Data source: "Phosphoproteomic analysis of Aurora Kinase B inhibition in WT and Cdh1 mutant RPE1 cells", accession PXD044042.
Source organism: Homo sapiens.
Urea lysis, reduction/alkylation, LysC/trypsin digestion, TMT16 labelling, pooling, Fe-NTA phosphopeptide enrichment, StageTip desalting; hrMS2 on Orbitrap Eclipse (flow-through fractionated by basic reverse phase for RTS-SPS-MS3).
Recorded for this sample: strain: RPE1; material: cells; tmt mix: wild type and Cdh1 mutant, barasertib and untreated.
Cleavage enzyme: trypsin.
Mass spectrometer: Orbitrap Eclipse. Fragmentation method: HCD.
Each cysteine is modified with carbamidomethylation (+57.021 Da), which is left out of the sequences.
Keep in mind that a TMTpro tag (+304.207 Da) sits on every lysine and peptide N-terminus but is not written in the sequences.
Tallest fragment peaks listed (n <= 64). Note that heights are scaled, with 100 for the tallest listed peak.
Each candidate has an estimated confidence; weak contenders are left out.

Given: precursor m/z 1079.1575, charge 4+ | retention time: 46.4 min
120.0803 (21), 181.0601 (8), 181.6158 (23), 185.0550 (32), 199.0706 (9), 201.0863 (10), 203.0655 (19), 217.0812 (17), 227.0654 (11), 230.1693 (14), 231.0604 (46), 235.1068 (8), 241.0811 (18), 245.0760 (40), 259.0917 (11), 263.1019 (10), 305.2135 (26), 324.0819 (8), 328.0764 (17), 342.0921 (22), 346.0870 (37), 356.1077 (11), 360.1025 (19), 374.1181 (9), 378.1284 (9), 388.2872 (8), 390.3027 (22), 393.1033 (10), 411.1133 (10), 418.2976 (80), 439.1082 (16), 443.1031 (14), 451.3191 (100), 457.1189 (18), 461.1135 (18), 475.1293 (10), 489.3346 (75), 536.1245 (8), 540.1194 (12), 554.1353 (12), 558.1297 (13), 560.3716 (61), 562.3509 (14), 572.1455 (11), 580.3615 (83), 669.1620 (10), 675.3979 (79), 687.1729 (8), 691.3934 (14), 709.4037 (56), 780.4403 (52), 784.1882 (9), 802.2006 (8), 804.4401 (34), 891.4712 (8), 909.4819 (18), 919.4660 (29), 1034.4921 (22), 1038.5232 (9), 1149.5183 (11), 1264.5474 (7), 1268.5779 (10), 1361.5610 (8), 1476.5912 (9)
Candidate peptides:
  LAADEDDDDD[Dehydrated]DEEDDDEDDDDDDFDDEEAEEK | possible
  LAADEDDDDDD[Dehydrated]EEDDDEDDDDDDFDDEEAEEK | unlikely
Neutral mass: 4312.601 Da
Interpreted peaks for the first candidate:
| m/z | ion |
|---|---|
| 120.0803 | F immonium |
| 201.0863 | internal EA |
| 203.0655 | internal DD-CO |
| 217.0812 | internal DE-CO |
| 227.0654 | internal DE-H2O |
| 231.0604 | internal DD |
| 235.1068 | internal DF-CO |
| 241.0811 | internal EE-H2O |
| 245.0760 | internal DE |
| 259.0917 | internal EE |
| 263.1019 | internal DF |
| 305.2135 | intact tag |
| 324.0819 | internal D[Dehydrated]DE-H2O |
| 328.0764 | internal DDD[Dehydrated] |
| 342.0921 | internal D[Dehydrated]DE |
| 346.0870 | internal DDD |
| 356.1077 | internal DEE-H2O |
| 360.1025 | internal DED |
| 374.1181 | internal DEE |
| 378.1284 | internal DDF |
| 390.3027 | a1 |
| 418.2976 | b1 |
| 443.1031 | internal DDDD[Dehydrated] |
| 451.3191 | y1 |
| 457.1189 | internal DD[Dehydrated]DE |
| 461.1135 | internal DDDD |
| 475.1293 | internal DEDD |
| 489.3346 | b2 |
| 560.3716 | b3 |
| 562.3509 | y2-H2O |
| 580.3615 | y2 |
| 675.3979 | b4 |
| 691.3934 | y3-H2O |
| 709.4037 | y3 |
| 780.4403 | y4 |
| 804.4401 | b5 |
| 891.4712 | y5-H2O |
| 909.4819 | y5 |
| 919.4660 | b6 |
| 1034.4921 | b7 |
| 1038.5232 | y6 |
| 1149.5183 | b8 |
| 1264.5474 | b9 |
| 1268.5779 | y8 |
| 1361.5610 | b10 |
| 1476.5912 | b11 |